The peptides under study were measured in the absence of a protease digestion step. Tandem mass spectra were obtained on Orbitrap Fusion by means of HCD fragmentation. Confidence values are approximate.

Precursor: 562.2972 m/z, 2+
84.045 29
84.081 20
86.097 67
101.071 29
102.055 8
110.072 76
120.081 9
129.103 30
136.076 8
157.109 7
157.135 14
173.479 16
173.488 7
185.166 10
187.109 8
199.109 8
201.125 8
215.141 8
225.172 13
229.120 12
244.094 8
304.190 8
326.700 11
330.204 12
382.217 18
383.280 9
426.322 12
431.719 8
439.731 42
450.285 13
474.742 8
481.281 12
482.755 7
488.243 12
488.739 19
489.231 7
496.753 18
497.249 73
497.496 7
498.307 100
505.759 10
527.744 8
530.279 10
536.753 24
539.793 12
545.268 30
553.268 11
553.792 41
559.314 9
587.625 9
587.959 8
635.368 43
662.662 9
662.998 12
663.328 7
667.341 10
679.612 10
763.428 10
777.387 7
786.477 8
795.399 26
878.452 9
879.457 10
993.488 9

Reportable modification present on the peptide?
Nope.

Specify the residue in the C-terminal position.
L/I = leucine or isoleucine.

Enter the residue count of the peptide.
The peptide is 9 residues long.

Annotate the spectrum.
498.31 (b4), 110.07 (H immonium), 86.10 (L/I immonium), 635.37 (b5), 439.73 (b7^2+), 553.79 (precursor-NH3^2+), 101.07 (Q immonium), 84.05 (Q-NH3 immonium), 496.75 (b8^2+), 382.22 (b6^2+), 229.12 (y2-NH3), 481.28 (b4-NH3), 488.24 (b8-NH3^2+), 763.43 (b6), 879.46 (b7 M+1), 383.28 (b3), 878.45 (b7), 244.09 (internal QD), 489.23 (y4)

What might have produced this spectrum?
RLLDHQDNI
Match probability: 99%
Likely also present: ELMRHQPTL, charge 2, m/z 562.80; its peaks: 330.20 (y3), 530.28 (b4), 667.34 (b5), 795.40 (b6)